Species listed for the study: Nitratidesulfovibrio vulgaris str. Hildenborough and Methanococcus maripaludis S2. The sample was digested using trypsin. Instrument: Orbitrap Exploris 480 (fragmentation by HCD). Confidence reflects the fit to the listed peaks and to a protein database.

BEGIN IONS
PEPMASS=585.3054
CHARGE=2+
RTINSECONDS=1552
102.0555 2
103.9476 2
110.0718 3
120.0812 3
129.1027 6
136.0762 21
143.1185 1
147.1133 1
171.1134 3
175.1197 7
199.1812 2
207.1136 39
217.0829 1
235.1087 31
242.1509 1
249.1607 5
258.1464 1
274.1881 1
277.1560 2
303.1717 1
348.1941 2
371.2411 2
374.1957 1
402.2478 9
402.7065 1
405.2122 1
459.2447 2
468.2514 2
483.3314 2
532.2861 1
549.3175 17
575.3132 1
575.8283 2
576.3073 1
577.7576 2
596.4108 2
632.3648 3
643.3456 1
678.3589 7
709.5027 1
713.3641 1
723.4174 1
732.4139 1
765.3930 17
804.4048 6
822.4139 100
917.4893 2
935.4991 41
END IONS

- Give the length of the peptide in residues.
  Length: 11 residues.

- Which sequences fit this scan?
  AYIGSEFGAVR
Match confidence: 99%

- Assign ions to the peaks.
  102.0555 E immonium | 120.0812 F immonium | 136.0762 Y immonium | 143.1185 int(IG-CO) | 171.1134 int(IG) | 175.1197 y1 | 207.1136 a2 | 217.0829 int(SE) | 235.1087 b2 | 249.1607 int(YI-CO) | 258.1464 int(IGS) | 274.1881 y2 | 277.1560 int(YI) | 348.1941 b3 | 374.1957 y7-H2O 2+ | 402.2478 y4 | 402.7065 y8-H2O 2+ | 405.2122 b4 | 459.2447 y9-H2O 2+ | 468.2514 y9 2+ | 532.2861 y5-NH3 | 549.3175 y5 | 678.3589 y6 | 765.3930 y7 | 804.4048 y8-H2O | 822.4139 y8 | 917.4893 y9-H2O | 935.4991 y9

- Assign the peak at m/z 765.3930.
  m/z 765.3930 = y7; the last 7 residues (SEFGAVR), charge 1+.